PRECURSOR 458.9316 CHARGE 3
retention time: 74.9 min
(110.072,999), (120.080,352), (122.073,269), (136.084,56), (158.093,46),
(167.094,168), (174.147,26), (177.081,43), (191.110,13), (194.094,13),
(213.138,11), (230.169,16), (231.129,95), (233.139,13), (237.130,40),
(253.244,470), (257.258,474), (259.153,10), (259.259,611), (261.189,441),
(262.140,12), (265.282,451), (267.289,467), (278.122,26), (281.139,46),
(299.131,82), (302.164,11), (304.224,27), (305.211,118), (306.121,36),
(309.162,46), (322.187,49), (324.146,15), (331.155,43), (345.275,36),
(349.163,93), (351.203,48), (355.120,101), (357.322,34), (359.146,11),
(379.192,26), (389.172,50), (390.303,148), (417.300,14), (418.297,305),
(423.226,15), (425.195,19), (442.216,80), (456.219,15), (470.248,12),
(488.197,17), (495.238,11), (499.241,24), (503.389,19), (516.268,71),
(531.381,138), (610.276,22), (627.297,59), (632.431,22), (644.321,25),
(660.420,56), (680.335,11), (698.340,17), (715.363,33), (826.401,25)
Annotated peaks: 322.187: y2; 516.268: y4; 644.321: y5; 715.363: y6; 418.297: b1; 531.381: b2; 660.420: b3; 158.093: y1-NH3; 442.216: y3-NH3; 499.241: y4-NH3; 627.297: y5-NH3; 698.340: y6-NH3; 826.401: y7-H2O; 470.248: y8-H2O++; 390.303: a1; 503.389: a2; 632.431: a3; 110.072: immonium H; 120.080: immonium F; 305.211: whole tag
Putative peptide: [TMTpro]-LLEAQGHFR
Confidence: almost certain
Lower-ranked matches: none close
Modified residues: a TMTpro tag on the N-terminus | Monoisotopic mass: 1373.7740 Da | Bonds covered: 6 of 8 | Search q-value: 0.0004 | Observed mass: 1373.773 Da | Order not shown by the fragments: G6-H7, F8-R9

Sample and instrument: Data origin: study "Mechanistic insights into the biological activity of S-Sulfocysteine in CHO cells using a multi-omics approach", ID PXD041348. The analysed material came from Cricetulus griseus. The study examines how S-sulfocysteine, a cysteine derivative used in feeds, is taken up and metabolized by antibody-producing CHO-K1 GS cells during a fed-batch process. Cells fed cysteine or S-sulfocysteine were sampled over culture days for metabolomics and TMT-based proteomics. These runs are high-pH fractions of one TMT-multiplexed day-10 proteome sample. The digest was prepared with trypsin. Measured on timsTOF Pro.